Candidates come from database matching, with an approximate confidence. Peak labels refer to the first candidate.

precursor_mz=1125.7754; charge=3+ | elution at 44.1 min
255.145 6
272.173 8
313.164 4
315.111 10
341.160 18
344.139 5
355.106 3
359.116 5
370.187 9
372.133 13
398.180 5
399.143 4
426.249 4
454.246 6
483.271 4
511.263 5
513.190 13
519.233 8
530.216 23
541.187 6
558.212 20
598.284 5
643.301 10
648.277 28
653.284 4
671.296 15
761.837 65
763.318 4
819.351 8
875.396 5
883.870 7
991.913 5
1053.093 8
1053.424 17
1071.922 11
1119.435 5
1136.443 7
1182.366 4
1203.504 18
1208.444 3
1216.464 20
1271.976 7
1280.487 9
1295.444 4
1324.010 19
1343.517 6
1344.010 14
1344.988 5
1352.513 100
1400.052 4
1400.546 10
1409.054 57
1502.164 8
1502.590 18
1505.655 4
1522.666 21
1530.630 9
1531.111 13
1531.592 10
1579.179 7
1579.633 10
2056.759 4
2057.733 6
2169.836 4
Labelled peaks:
- 272.173: y2 +PR
- 519.233: y4 +C(+57.02)S
- 648.277: y5 +E
- 1203.504: y10
- 1522.666: y12 +YR
- 761.837: y12++
- 819.351: y13++ +D
- 883.870: y14++ +E
- 991.913: y16++ +SE
- 1071.922: y17++ +C(+57.02)
- 1136.443: y18++ +E
- 1216.464: y19++ +C(+57.02)
- 1280.487: y20++ +Q
- 1324.010: y21++ +S
- 1352.513: y22++ +G
- 1409.054: y23++ +L
- 1053.093: y26+++ +PGW
- 315.111: b3 +C(+57.02)GP
- 372.133: b4 +G
- 558.212: b5 +W
- 671.296: b6 +L
- 255.145: y2-NH3
- 1505.655: y12-NH3
- 1271.976: y20-NH3++
- 1343.517: y22-H2O++
- 1344.010: y22-NH3++
- 1400.052: y23-H2O++
- 1400.546: y23-NH3++
- 653.284: b6-H2O
- 344.139: a4
- 530.216: a5
- 643.301: a6
- 1119.435: p-H2O+++
- 341.160: internal-PGW
- 398.180: internal-GPGW
- 454.246: internal-PGWL
- 511.263: internal-PGWLG
- 1053.424: y26+++ isotope
Leading candidate: C(+57.02)GPGWLGSQC(+57.02)EC(+57.02)SEEDYRPSQQDEC(+57.02)SPR as its M+1 isotope
ID confidence: 90%
Chemical formula: C134H200N42O53S4; Intensity explained: 78%; Bond coverage: 18 of 27; Residues the ladder does not order: C1-G2, S13-E14, Y17-R18, P19-D23, C25-S26, P27-R28

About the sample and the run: Taxon: Homo sapiens. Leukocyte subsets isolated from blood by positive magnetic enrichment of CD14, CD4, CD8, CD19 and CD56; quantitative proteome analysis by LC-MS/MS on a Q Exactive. Experimental condition: clinical group: rheumatoid arthritis; material: CD14+ monocytes; method: LC-MS/MS Q Exactive. Digestion enzyme: trypsin. The method of fragmentation was HCD.